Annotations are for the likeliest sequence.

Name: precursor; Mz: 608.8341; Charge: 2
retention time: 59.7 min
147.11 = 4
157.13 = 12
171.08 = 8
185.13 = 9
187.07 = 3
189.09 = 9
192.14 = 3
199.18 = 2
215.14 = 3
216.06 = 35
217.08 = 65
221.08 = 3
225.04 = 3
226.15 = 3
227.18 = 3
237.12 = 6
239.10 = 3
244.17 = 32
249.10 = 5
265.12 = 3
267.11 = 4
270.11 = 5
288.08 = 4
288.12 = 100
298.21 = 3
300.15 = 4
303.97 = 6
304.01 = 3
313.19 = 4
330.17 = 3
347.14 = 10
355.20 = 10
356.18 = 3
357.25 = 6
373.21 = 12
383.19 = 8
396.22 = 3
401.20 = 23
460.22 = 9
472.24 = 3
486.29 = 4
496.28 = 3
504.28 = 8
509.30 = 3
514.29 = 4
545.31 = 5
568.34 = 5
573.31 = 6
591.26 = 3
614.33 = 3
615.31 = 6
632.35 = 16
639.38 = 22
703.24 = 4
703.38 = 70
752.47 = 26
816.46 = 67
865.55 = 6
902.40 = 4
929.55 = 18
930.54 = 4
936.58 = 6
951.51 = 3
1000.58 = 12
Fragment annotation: y1 (147.11) | y2 (244.17) | y3 (357.25) | y4 (504.28) | y5 (632.35) | y6 (703.38) | y7 (816.46) | y8 (929.55) | y9 (1000.58) | b2 (217.08) | b3 (288.12) | b4 (401.20) | b5 (514.29) | y2-H2O (226.15) | y5-CH4SO (568.34) | y5-NH3 (615.31) | y6-CH4SO (639.38) | y7-CH4SO (752.47) | y8-CH4SO (865.55) | b3-H2O (270.11) | b4-H2O (383.19) | b5-H2O (496.28) | a2 (189.09) | a4 (373.21) | a5 (486.29) | int. AL-CO (157.13) | int. AL (185.13) | int. DA (187.07) | int. LL-CO (199.18) | int. LL (227.18) | int. ALL (298.21) | int. DAL (300.15) | int. LAQ (313.19) | int. AQM[Oxidation] (347.14) | int. LAQM[Oxidation] (460.22)
Top candidate: TDALLAQM[Oxidation]LPK (99%)
PTMs: oxidation on M8; Explained intensity: 80%; Backbone bonds with an ion: 9 of 10; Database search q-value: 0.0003; Protein: Retinal guanylyl cyclase 1 isoform X1 (gucy2d, A0AC58JH69); Location: 887-897; Species: Danio rerio; Precursor neutral mass: 1215.654 Da; Residues whose order the peaks leave open: T1-D2

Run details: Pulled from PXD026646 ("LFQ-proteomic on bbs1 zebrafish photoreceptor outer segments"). Organism: Danio rerio. Conditions of this sample: material: photoreceptor outer segments (retina); genotype: wild type sibling; time: adult, 5 months; extract: sucrose gradient enriched outer segments. The enzyme used for digestion was trypsin. Note that the data were acquired on Q Exactive HF with HCD fragmentation.